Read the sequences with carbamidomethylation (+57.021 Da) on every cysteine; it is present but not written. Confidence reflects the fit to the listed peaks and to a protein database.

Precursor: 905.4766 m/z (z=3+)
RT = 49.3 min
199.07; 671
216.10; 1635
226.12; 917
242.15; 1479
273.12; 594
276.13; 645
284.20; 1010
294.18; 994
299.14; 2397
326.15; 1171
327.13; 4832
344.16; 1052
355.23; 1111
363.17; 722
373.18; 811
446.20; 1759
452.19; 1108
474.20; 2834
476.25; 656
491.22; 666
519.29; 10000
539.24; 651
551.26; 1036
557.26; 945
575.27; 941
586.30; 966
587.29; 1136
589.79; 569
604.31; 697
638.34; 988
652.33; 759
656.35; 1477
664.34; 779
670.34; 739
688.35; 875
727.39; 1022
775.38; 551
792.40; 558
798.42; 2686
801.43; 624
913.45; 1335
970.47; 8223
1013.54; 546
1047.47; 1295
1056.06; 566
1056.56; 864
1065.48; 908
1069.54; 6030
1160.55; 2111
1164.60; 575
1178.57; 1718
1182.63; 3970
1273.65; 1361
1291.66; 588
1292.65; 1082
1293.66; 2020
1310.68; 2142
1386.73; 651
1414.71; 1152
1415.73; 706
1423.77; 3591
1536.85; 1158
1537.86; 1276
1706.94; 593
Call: QSGAFLSTSEGLILQLVGDAAHPQFK
Conf.: almost certain, 99%
PTMs: none
Molecular formula: C122H192N32O38
Precursor mass error: +0.2 ppm
Matched intensity: 77%
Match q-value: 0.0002
Neutral mass: 2713.408 Da
Order not fixed by the main ion series: Q1-S2, S7-G11, P23-Q24, F25-K26
Identified fragments: 519.29 y4, 970.47 y9, 1069.54 y10, 327.13 b4-NH3, 1182.63 y11, 1423.77 y13, 474.20 b5-NH3, 798.42 y7, 1310.68 y12, 1160.55 b12-H2O, 1178.57 b12, 216.10 b2, 242.15 internal LQ, 656.35 y5, 1273.65 b13-H2O, 913.45 y8, 1047.47 b11-H2O, 1537.86 y14 iso1, 326.15 b4-H2O, 1536.85 y14, 587.29 b6-NH3, 355.23 internal ILQ, 344.16 b4, 727.39 y6, 284.20 internal GLI, 294.18 y2, 586.30 b6-H2O, 226.12 internal PQ, 1065.48 b11, 1056.56 y20 2+ iso1, 373.18 internal PQF, 363.17 internal SGAF, 604.31 b6, 199.07 b2-NH3, 491.22 b5, 1386.73 b14-H2O, 276.13 internal QF, 273.12 b3, 1291.66 b13, 1056.06 y20 2+

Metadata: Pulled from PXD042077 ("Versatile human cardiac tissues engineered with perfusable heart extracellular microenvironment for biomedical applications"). Sample source (organism): Sus scrofa domesticus. Conditions of this sample: material: decellularized heart extracellular matrix hydrogel. Proteolytic enzyme: trypsin. Data were collected with HCD fragmentation on Q Exactive HF.